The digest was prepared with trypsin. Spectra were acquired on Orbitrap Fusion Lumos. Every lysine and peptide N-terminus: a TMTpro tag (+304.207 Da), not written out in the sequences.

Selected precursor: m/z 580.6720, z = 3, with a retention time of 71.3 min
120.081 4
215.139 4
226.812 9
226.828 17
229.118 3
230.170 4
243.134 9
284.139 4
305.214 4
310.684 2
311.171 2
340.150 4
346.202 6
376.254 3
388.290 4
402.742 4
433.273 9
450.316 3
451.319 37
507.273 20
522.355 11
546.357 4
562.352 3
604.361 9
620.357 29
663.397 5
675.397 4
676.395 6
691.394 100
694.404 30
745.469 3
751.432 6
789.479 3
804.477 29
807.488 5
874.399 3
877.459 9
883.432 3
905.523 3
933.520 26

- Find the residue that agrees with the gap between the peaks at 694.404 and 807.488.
  Difference 113.084, in line with leucine or isoleucine (L/I) (residue mass 113.084).

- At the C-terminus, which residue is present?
  K, lysine.

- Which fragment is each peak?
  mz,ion
215.14,internal-LE-28
229.12,internal-DL
243.13,internal-LE
305.21,whole tag
451.32,y1
507.27,b2
522.36,y2
562.35,y3-17
620.36,b3
663.40,a4
676.40,y4-18
691.39,b4
694.40,y4
789.48,y5-18
804.48,b5
807.49,y5
905.52,a6
933.52,b6

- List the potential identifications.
  SDLALELDGAK
Reliability: firm

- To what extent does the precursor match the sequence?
  Against the calculated m/z of 580.6727, the error is -1.2 ppm.

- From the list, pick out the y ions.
  y1, y2, y4 and y5.